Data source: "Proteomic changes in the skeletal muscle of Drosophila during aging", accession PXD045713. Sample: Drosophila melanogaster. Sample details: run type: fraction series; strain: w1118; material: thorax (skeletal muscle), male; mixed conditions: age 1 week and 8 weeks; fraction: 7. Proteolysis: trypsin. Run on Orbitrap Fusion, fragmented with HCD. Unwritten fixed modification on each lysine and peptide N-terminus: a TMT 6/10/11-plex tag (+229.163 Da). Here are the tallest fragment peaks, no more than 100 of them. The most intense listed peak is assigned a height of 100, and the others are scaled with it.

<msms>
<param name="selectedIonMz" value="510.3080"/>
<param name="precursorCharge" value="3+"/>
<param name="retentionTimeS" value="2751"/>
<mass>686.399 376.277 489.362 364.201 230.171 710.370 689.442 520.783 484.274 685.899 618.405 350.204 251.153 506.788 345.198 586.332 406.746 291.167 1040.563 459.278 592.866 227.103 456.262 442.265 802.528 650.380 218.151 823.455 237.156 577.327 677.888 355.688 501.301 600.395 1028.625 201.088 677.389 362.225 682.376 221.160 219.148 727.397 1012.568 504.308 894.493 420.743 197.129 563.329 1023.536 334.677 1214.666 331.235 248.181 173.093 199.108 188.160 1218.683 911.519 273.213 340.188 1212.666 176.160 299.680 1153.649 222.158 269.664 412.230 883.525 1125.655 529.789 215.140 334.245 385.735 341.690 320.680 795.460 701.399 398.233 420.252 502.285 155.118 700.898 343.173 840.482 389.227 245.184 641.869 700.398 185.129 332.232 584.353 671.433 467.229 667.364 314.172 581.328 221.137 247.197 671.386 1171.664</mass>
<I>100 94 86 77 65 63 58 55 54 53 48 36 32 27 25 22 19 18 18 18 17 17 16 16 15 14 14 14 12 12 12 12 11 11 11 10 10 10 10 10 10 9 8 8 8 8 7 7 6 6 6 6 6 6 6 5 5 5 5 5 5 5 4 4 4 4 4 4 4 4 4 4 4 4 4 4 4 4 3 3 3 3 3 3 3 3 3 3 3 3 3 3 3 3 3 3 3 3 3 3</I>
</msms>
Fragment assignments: [(376.277, "y1"), (489.362, "y2"), (364.201, "b4++"), (230.171, "intact tag"), (710.370, "b4-NH3"), (689.442, "y4"), (520.783, "b7++"), (484.274, "b2-NH3"), (618.405, "y3"), (251.153, "b2++"), (345.198, "b1"), (291.167, "b3-NH3++"), (1040.563, "b7"), (592.866, "y8++"), (227.103, "internal PE"), (456.262, "b6++"), (802.528, "y5"), (823.455, "b5-NH3"), (577.327, "b8++"), (355.688, "b4-NH3++"), (501.301, "b2"), (600.395, "y3-H2O"), (1028.625, "y7"), (201.088, "internal AE"), (727.397, "b4"), (1012.568, "a7"), (504.308, "parent-H2O+++"), (894.493, "b6-NH3"), (420.743, "b5++"), (1023.536, "b7-NH3"), (173.093, "internal AE-CO"), (199.108, "internal PE-CO"), (911.519, "b6"), (340.188, "internal PEI"), (299.680, "b3++"), (1153.649, "b8"), (412.230, "b5-NH3++"), (883.525, "a6"), (1125.655, "a8"), (840.482, "b5"), (245.184, "y2++"), (185.129, "internal IA"), (584.353, "y8-NH3++"), (671.433, "y4-H2O"), (314.172, "internal EIA"), (581.328, "b3-NH3")]
Plausible peptides:
* DRPEIAELK	99%
Modified residues: only the fixed ones; Calculated monoisotopic mass: 1527.9026 Da; Mass error: -0.3 ppm; Explained intensity: 64%; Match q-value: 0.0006